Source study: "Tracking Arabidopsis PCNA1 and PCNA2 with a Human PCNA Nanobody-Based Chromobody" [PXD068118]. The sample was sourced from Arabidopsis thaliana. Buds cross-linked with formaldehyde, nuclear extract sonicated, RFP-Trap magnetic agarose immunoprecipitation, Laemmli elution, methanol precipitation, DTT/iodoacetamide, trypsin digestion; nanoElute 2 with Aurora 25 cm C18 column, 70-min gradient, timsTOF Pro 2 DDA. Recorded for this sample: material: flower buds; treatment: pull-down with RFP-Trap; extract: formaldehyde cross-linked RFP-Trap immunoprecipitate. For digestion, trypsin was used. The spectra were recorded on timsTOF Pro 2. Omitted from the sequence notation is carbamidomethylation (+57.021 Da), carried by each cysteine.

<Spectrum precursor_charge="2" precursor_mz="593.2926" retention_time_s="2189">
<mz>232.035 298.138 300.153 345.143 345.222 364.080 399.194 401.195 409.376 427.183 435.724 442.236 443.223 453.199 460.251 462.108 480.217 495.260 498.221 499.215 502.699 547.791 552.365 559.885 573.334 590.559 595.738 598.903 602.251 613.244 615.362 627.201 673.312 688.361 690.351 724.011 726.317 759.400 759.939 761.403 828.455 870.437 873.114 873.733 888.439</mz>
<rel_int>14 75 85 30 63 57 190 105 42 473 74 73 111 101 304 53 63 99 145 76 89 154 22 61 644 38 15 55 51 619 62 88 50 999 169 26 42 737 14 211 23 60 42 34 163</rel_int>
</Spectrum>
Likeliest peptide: not identified
Observed mass: 1184.571 Da